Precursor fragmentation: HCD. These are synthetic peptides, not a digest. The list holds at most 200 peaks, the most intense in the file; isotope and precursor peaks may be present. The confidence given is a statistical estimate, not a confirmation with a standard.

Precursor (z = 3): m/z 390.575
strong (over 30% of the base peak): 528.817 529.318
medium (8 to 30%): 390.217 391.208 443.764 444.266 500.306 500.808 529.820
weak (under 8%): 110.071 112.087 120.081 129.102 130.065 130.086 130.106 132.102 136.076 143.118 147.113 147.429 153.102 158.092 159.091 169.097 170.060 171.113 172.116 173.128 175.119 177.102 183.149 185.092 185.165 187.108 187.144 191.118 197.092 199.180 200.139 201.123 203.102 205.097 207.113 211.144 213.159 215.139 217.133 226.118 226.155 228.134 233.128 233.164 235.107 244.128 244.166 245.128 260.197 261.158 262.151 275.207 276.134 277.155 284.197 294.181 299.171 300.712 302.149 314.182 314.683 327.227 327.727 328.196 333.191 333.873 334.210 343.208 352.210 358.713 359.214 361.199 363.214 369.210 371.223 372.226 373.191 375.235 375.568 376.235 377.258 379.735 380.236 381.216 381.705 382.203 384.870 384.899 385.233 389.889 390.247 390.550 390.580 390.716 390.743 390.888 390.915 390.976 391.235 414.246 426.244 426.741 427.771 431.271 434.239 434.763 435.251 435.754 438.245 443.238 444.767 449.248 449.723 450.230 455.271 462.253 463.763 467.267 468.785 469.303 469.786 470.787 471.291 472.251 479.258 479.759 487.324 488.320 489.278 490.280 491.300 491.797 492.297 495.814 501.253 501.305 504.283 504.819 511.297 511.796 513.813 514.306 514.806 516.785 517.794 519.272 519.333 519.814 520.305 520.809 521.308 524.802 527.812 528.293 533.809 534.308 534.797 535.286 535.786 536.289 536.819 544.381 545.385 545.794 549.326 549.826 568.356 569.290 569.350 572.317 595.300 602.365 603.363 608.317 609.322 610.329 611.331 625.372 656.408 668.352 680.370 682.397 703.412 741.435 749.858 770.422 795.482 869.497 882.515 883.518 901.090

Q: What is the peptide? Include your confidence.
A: LGIQRLNISR
Probability correct: 99%

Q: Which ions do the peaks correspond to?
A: [(175.119, "y1"), (262.151, "y2"), (375.235, "y3"), (489.278, "y4"), (602.365, "y5"), (379.735, "y6^2"), (443.764, "y7^2"), (500.306, "y8^2"), (333.873, "y8^3"), (528.817, "y9^2"), (171.113, "b2"), (284.197, "b3"), (568.356, "b5"), (795.482, "b7"), (158.092, "y1-17"), (472.251, "y4-17"), (741.435, "y6-17"), (371.223, "y6-17^2"), (869.497, "y7-17"), (434.763, "y7-18^2"), (435.251, "y7-17^2"), (491.300, "y8-18^2"), (491.797, "y8-17^2"), (519.814, "y9-18^2"), (520.305, "y9-17^2"), (153.102, "b2-18"), (143.118, "a2"), (384.899, "precursor-17^3"), (173.128, "int. IS-28"), (200.139, "int. LN-28"), (201.123, "int. IS"), (228.134, "int. LN"), (299.171, "int. GIQ"), (455.271, "int. GIQR"), (112.087, "imm R-17"), (172.116, "b2 13C"), (334.210, "y8^3 13C"), (376.235, "y3 13C"), (380.236, "y6^2 13C"), (385.233, "precursor-17^3 13C"), (435.754, "y7-17^2 13C"), (444.266, "y7^2 13C"), (444.767, "y7^2 13C2"), (490.280, "y4 13C"), (492.297, "y8-17^2 13C"), (500.808, "y8^2 13C"), (520.809, "y9-17^2 13C"), (521.308, "y9-17^2 13C2"), (529.318, "y9^2 13C"), (529.820, "y9^2 13C2"), (603.363, "y5 13C")]